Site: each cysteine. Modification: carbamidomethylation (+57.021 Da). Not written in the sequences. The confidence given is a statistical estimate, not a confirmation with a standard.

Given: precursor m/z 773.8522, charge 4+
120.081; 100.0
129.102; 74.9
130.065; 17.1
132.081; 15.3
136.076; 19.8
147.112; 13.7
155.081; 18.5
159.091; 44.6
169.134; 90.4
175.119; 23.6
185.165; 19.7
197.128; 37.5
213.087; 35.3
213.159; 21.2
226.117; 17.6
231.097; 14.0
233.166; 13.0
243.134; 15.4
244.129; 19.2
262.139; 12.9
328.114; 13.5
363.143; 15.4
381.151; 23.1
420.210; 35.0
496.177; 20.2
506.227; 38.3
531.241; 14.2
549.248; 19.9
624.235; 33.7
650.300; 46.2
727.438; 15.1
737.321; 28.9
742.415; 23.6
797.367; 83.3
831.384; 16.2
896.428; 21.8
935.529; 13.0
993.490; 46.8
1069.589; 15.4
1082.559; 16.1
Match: NEHDQICSWVFDKDPDIPVFTEGTDK
Chance of being right: 0.90
Modifications: only the fixed ones
Molecular formula: C136H198N34O47S
Monoisotopic mass: 3091.3869 Da
Intensity explained: 76%
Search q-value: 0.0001
Protein: Aldehyde ferredoxin oxidoreductase (PMI0069, B4EU06)
Residues: 624-649
Taxon: Proteus mirabilis
Neutral mass: 3091.380 Da
Residues whose order the peaks leave open: N1-H3, C7-I17, G23-T24
Assigned peaks:
y1: 147.112
y2: 262.139
y4: 420.210
y5: 549.248
y6: 650.300
y7: 797.367
y8: 896.428
y9: 993.490
b3: 381.151
b4: 496.177
b5: 624.235
b6: 737.321
y1-H2O: 129.102
y2-H2O: 244.129
y5-H2O: 531.241
b3-H2O: 363.143
int. PV-CO: 169.134
int. PV: 197.128
int. DP: 213.087
int. TE: 231.097
int. DPD: 328.114
int. FDKD: 506.227
imm F: 120.081
imm W: 159.091

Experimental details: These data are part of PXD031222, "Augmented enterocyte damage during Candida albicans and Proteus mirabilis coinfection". Species listed for the study: Candida albicans and Proteus mirabilis HI4320. The sample: strain: HI4320; medium: KBM cell culture medium; treatment: none (unconditioned medium); time: 5 h. Protease used: trypsin. What were the spectra measured on? Q Exactive HF.